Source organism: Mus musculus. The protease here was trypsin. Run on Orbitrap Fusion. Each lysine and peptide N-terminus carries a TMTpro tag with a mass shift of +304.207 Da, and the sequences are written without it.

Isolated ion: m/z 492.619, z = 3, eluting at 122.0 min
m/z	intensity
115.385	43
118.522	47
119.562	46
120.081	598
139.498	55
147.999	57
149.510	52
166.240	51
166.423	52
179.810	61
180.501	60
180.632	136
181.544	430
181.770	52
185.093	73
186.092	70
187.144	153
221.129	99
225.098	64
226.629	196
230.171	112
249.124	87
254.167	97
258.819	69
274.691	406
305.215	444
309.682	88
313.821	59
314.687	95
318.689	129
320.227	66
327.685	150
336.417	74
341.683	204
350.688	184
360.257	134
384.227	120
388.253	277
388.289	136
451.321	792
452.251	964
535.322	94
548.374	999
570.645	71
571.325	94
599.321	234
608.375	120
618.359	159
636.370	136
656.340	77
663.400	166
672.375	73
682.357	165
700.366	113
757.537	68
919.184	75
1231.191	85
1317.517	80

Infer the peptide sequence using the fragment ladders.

Given a precursor m/z of 492.619 and a charge of 3+, the neutral mass equals 1474.835 Da.

y ladder, starting at 19.018 for water plus a proton, read from the C-terminus:
y1 451.321: +432.303 = K(+304.21)
y2 548.374: +97.053 = P
y3 663.400: +115.026 = D
MH+ exceeds the last y ion by 812.44, corresponding to a stretch that the mass alone does not identify

b-ion series, N-terminus onward, starting at 1.007 (a proton):
b1 452.251: +451.244 = M(+15.99) with the terminal +304.21
b2 599.321: +147.070 = F
b3 700.366: +101.045 = T

b 700.366 plus y 663.400 differs from the neutral mass plus two protons by 113.08 = L/I

matched_peptide = M(ox)FTIDPK; calculated_mass = 1474.835 Da. Caveat: nothing in these steps tells L from I.

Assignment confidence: 0.99
Ions assigned:
ion	m/z
immonium F	120.081
internal-FT-CO	221.129
internal-FT	249.124
y2++	274.691
tag ion	305.215
y1+	451.321
b1+	452.251
b2-CH4SO+	535.322
y2+	548.374
a2+	571.325
b2+	599.321
b3-CH4SO+	636.370
y3+	663.400
a3+	672.375
b3-H2O+	682.357
b3+	700.366